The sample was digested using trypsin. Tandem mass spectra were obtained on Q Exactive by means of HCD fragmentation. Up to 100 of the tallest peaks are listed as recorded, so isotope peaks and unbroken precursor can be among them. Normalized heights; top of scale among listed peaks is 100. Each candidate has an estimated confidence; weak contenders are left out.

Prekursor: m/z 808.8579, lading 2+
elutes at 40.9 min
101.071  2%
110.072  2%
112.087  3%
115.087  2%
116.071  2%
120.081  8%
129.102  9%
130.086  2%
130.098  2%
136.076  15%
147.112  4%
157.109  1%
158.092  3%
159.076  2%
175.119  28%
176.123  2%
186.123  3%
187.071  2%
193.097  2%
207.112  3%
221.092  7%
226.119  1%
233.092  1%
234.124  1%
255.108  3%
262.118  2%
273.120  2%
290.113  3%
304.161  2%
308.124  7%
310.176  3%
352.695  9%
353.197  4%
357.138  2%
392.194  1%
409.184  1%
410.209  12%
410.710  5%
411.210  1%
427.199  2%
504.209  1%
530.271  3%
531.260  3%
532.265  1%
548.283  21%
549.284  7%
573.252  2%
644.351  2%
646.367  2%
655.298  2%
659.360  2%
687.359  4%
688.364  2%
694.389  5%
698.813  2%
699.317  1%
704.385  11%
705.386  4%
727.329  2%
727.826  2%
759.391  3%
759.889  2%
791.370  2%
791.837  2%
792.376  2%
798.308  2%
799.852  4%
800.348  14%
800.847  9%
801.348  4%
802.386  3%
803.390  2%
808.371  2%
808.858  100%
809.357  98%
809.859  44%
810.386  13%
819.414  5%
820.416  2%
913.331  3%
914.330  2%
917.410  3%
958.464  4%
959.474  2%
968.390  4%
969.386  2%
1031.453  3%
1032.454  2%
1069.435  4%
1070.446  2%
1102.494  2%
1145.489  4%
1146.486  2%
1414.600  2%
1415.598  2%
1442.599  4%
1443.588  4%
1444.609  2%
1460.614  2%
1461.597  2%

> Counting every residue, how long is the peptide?
It has 13 residues.

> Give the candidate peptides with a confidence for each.
YGSFNNDDRPFER
Assignment confidence: 0.99

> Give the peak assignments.
ion	m/z
imm. R-NH3	112.087
imm. F	120.081
imm. Y	136.076
y1-H2O	157.109
y1-NH3	158.092
y1	175.119
y1 iso1	176.123
a2	193.097
b2	221.092
int(FN-CO)	234.124
int(FN)	262.118
b3-H2O	290.113
y2	304.161
b3	308.124
y6²⁺	410.209
y6²⁺ iso1	410.710
y6²⁺ iso2	411.210
y4-H2O	530.271
y4-NH3	531.260
y4-NH3 iso1	532.265
y4	548.283
y4 iso1	549.284
y9-NH3²⁺	573.252
y10²⁺	655.298
y5-NH3	687.359
y5-NH3 iso1	688.364
y11²⁺	698.813
y11²⁺ iso1	699.317
y5	704.385
y5 iso1	705.386
y12²⁺	727.329
y12²⁺ iso1	727.826
b7	798.308
p-H2O²⁺	799.852
p-NH3²⁺	800.348
p-NH3²⁺ iso1	800.847
p-NH3²⁺ iso2	801.348
y6-NH3	802.386
y6-NH3 iso1	803.390
p²⁺	808.858
p²⁺ iso1	809.357
p²⁺ iso2	809.859
y6	819.414
y6 iso1	820.416
b8	913.331
b8 iso1	914.330
y7-NH3	917.410
y8-NH3	1031.453
y8-NH3 iso1	1032.454
b9	1069.435
b9 iso1	1070.446
y9-NH3	1145.489
y9-NH3 iso1	1146.486
a12	1414.600
a12 iso1	1415.598
b12	1442.599

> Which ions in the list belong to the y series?
y1, y2, y4, y5, y6, y10, y11 and y12.

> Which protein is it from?
Eukaryotic translation initiation factor 4H (eIF4H1, X2JC79), residues 217 to 229 (other genes whose proteins hold it: 2).